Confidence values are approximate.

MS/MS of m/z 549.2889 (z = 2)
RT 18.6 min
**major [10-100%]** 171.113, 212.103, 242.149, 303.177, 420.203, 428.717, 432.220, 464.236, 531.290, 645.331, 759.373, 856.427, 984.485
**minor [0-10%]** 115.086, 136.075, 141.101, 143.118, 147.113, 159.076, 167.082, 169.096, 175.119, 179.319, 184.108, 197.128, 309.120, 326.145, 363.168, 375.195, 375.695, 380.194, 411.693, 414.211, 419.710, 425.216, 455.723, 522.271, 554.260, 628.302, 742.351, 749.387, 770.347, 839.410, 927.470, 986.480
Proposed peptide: IGAPNNVEQR, 0.99
Mods: none
Explained intensity: 91%
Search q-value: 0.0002
Order not shown by the fragments: none
Labelled peaks:
428.717 → y7(2+)
856.427 → y7
171.113 → b2
984.485 → y9
759.373 → y6
645.331 → y5
303.177 → y2
432.220 → y3
212.103 → int. PN
420.203 → y7-NH3(2+)
531.290 → y4
242.149 → b3
464.236 → y8(2+)
326.145 → int. PNN
175.119 → y1
425.216 → int. PNNV
927.470 → y8
742.351 → y6-NH3
143.118 → a2
554.260 → int. PNNVE
184.108 → int. PN-CO
628.302 → y5-NH3
414.211 → y3-H2O
455.723 → y8-NH3(2+)
141.101 → int. AP-CO
380.194 → y6(2+)
419.710 → y7-H2O(2+)
169.096 → int. AP

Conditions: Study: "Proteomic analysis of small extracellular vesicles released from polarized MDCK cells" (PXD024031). Sample: Canis lupus familiaris. Recorded for this sample: strain: MDCK; material: small extracellular vesicles (100,000 g pellet) from conditioned medium; medium: culture medium without fetal bovine serum. The digest was prepared with trypsin. Instrument for these spectra: Q Exactive.